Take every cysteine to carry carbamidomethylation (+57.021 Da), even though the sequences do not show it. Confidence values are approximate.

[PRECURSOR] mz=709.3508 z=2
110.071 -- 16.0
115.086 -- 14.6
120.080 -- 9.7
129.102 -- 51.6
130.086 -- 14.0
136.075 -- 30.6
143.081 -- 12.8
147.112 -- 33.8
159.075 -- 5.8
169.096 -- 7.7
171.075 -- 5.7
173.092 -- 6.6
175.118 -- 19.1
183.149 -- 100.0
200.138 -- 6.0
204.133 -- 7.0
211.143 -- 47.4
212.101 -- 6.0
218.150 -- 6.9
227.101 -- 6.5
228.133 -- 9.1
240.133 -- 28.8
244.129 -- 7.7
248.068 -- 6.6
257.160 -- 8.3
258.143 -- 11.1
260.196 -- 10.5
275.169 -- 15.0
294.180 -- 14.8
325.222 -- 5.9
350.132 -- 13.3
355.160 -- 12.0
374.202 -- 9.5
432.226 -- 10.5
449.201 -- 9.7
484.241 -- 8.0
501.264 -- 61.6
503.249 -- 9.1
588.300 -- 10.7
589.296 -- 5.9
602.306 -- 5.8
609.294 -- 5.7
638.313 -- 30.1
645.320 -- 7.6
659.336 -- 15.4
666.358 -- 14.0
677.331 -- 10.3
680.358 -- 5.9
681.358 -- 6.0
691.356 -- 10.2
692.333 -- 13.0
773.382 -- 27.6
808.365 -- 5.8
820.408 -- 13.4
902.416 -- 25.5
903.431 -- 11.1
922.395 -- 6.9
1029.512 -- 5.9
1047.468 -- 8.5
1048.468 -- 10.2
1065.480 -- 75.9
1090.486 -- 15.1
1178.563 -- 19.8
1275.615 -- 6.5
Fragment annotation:
  147.112 y1
  275.169 y2
  501.264 y4
  602.306 y5
  659.336 y6
  773.382 y7
  902.416 y8
  1065.480 y9
  1178.563 y10
  1275.615 y11
  638.313 y11^2
  143.081 b2
  240.133 b3
  645.320 b6
  129.102 y1-H2O
  130.086 y1-NH3
  257.160 y2-H2O
  258.143 y2-NH3
  484.241 y4-NH3
  1047.468 y9-H2O
  115.086 a2
  159.075 int GT
  169.096 int AP
  183.149 int PI-CO
  211.143 int PI
  227.101 int PE
  355.160 int PEQ
  374.202 int PIY
  503.249 int PIYE
  136.075 imm(Y)
  1048.468 y9-H2O+i
Candidate peptides: {"AAPIYENGTPEQK": "99%"}
Mods: none
Calculated monoisotopic mass: 1416.6885 Da
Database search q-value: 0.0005
Neutral mass: 1416.687 Da
Termini: one end was not made by the enzyme
Order not fixed by the main ion series: P10-E11

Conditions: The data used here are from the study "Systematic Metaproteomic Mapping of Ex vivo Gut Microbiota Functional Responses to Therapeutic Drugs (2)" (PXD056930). Sample conditions: organism: human gut metagenome; material: feces (ex vivo cultured gut microbiota). Digestion enzyme: trypsin. Note that the data were acquired on Orbitrap Exploris 480 with HCD fragmentation.